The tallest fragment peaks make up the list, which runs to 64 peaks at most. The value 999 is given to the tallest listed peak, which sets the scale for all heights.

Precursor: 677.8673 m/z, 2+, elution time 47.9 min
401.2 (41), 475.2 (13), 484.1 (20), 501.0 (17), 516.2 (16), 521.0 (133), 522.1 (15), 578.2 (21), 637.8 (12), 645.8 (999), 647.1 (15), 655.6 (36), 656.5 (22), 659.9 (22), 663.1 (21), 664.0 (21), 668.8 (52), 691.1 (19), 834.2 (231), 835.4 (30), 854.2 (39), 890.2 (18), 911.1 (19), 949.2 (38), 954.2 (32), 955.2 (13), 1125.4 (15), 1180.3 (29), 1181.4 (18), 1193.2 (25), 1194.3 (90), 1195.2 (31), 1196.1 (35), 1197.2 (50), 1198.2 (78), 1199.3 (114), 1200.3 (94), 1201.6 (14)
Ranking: {"[TMTpro]-TDGIYGPATR": "near certain"}
Precursor error: -0.9 ppm
Backbone bonds with an ion: 6 of 9
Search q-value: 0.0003
From protein: Gp19.3 (19.3, B6V2R4)
Protein positions: 319-328
Species: Bacillus phage
Stretches of unproven order: G6-T9
Identified fragments: 484.1 is y5-NH3, 521.0 is b2, 522.1 is b2 13C, 578.2 is b3, 663.1 is a4, 664.0 is y6, 668.8 is prec-H2O 2+, 691.1 is b4, 834.2 is y8, 835.4 is y8 13C, 854.2 is b5, 949.2 is y9, 1180.3 is b9, 1181.4 is b9 13C

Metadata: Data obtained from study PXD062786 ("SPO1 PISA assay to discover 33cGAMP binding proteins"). Taxonomy: Bacillus phage SPO1. Experimental condition: material: phage-infected cell lysate; extract: soluble protein after heat treatment (PISA); multiplexed conditions: buffer control, 3′3′-cGAMP 200 µM, 3′3′-cGG 200 µM; heat gradient 48–58 °C. Enzymatic digestion was performed using trypsin. Fragmentation by CID; spectra measured on Orbitrap Eclipse. Expect fragment mass errors of up to 0.5 m/z.